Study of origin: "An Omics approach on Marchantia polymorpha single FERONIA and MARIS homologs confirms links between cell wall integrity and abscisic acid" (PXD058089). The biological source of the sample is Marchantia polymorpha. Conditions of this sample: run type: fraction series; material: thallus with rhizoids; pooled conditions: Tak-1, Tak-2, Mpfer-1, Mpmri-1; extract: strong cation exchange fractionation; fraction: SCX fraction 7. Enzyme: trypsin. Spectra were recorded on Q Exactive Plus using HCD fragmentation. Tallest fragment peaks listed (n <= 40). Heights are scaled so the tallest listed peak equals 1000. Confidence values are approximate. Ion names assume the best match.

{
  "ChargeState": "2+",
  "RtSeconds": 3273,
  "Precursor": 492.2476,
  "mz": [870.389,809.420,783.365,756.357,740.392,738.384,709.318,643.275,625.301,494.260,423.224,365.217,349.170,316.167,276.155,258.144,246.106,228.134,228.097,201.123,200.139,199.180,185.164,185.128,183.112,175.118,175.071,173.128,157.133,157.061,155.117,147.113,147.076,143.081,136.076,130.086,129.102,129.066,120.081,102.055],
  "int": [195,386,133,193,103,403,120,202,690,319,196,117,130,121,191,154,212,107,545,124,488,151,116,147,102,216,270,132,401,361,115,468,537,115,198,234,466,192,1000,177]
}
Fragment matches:
  102.055 immonium E
  120.081 immonium F
  129.102 y1-H2O
  130.086 y1-NH3
  147.076 a2
  147.113 y1
  157.061 b2-H2O
  157.133 int. AI-CO
  175.071 b2
  185.128 int. AI
  228.097 b3-H2O
  246.106 b3
  258.144 y2-H2O
  276.155 y2
  316.167 int. AIM
  423.224 y3
  494.260 y4
  625.301 y5
  738.384 y6
  809.420 y7
Candidates, best first:
- SSAIMAFEK - 99%
Chemical formula: C43H70N10O14S
Precursor mass error: +1.3 ppm
Share of listed intensity explained: 69%
Backbone bonds with an ion: 7 of 8
Specificity: one end was not made by the enzyme
Residues whose order the peaks leave open: none